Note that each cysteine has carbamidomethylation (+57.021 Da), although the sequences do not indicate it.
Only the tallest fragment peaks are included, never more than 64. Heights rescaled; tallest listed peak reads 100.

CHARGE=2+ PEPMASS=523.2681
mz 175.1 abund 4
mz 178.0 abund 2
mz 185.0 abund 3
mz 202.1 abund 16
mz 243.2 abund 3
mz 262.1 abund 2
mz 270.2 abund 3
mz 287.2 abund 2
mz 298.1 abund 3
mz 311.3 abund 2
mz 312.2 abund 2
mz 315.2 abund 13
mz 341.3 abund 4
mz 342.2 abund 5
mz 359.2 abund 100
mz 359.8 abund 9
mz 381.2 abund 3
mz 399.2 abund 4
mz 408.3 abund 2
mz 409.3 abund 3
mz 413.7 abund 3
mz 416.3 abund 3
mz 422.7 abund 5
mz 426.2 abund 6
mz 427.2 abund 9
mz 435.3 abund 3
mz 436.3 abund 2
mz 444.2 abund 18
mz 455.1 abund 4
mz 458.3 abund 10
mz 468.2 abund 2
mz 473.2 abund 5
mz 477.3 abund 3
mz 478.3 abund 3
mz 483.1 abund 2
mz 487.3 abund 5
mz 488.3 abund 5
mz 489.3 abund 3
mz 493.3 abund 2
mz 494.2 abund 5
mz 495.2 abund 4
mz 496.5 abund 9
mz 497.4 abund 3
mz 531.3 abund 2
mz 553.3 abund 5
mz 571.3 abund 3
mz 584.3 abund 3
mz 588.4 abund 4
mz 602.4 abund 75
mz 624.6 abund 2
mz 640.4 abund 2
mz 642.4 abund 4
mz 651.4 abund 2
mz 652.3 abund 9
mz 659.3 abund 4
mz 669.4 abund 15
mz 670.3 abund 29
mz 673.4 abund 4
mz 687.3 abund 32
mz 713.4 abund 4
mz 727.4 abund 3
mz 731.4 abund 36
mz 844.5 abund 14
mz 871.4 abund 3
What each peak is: 175.1 = y1; 262.1 = y2; 359.2 = y3; 458.3 = y4; 602.4 = y6; 731.4 = y7; 844.5 = y8; 202.1 = b2; 315.2 = b3; 444.2 = b4; 531.3 = b5; 687.3 = b7; 871.4 = b9; 341.3 = y3-H2O; 342.2 = y3-NH3; 584.3 = y6-H2O; 713.4 = y7-H2O; 185.0 = b2-NH3; 298.1 = b3-NH3; 426.2 = b4-H2O; 427.2 = b4-NH3; 571.3 = b6-NH3; 669.4 = b7-H2O; 670.3 = b7-NH3; 287.2 = a3; 416.3 = a4; 659.3 = a7
Best hit: SNLESGVPSR
Reliability: 0.99
Mods: none
Molecular formula: C42H72N14O17
Explained intensity: 75%
Cleavages seen: 8 of 9
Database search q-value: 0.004
Source protein: Ig-like domain-containing protein (A0ABK0M2P2)
Location: 51-60
Protein's organism: Rattus norvegicus
Measured neutral mass: 1044.522 Da
Peptide ends: one end was not made by the enzyme
Residues the ladder does not order: S1-N2

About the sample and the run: The study's record names Mus musculus and Rattus norvegicus. Conditions of this sample: material: brain membrane fraction; treatment: affinity purification with anti-NRX1-3; method: Orbitrap Elite, CID top10. The digestion used trypsin. Fragments were measured at unit resolution, so match them within 0.5 m/z.